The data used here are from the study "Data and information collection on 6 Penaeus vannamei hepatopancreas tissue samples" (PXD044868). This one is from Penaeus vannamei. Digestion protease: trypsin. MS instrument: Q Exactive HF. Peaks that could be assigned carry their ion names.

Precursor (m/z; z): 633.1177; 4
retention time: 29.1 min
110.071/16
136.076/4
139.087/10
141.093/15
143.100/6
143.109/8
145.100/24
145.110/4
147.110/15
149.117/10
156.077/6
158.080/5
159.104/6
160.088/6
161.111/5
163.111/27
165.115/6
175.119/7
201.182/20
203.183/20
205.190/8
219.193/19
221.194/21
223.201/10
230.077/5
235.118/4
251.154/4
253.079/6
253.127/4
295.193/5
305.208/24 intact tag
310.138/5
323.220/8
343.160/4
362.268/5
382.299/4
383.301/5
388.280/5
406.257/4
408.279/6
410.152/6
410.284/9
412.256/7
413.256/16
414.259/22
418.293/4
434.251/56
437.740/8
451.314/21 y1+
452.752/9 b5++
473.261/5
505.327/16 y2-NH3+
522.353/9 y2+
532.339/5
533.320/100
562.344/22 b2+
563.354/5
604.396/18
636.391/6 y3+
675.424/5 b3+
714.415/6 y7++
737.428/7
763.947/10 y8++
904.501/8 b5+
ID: K[+304.2054]EINDVVEK[+304.2054]ETNAK[+304.2054] 0.80; [+304.2054]-KEINDVVEK[+304.2054]ETNAK[+304.2054] 0.05
The site of the modification is ambiguous.
Neutral mass: 2528.442 Da